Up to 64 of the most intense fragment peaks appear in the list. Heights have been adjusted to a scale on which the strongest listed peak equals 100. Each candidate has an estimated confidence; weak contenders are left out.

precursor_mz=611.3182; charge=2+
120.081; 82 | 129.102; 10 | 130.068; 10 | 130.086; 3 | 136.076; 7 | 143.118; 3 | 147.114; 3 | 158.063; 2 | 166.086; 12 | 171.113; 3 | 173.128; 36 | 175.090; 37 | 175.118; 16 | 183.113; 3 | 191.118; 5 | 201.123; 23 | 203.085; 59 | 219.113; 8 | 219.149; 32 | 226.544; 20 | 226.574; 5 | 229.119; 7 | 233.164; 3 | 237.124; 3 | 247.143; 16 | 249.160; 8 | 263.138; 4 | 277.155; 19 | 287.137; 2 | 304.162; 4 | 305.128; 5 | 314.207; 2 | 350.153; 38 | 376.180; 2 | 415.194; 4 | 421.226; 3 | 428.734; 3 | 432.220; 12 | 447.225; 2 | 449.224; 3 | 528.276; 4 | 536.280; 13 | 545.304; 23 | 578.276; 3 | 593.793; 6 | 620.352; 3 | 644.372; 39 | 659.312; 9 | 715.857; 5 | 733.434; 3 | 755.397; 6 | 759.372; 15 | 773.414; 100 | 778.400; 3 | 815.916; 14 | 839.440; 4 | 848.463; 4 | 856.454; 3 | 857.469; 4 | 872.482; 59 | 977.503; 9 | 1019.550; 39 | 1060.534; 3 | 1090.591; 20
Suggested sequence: MAFVEVLQER, probability 0.99
PTMs: none | Chemical formula: C54H88N14O16S | Error: -0.4 ppm | Backbone bonds with an ion: 9 of 9 | Source protein: Rad50/SbcC-type AAA domain-containing protein (Ferpe_1043, H9UCA7) | Protein's organism: Fervidobacterium pennivorans | Order not shown by the fragments: none
What each peak is:
ion	m/z
y1+	175.118
y2+	304.162
y3+	432.220
y4+	545.304
y5+	644.372
y6+	773.414
y7+	872.482
y8+	1019.550
y9+	1090.591
b2+	203.085
b3+	350.153
b4+	449.224
y2-NH3+	287.137
y3-NH3+	415.194
y4-NH3+	528.276
y6-H2O+	755.397
a2+	175.090
a4+	421.226
AF-CO internal	191.118
VE-CO internal	201.123
AF internal	219.113
FV-CO internal	219.149
VE internal	229.119
FV internal	247.143
AFVE internal	447.225
immonium F	120.081

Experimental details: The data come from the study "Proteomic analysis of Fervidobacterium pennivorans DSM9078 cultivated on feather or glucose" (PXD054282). Species: Fervidobacterium pennivorans DSM 9078. Sample conditions: strain: DSM 9078; genome: CP003260. The proteins were cleaved with trypsin. The peptides were measured on Orbitrap Exploris 480.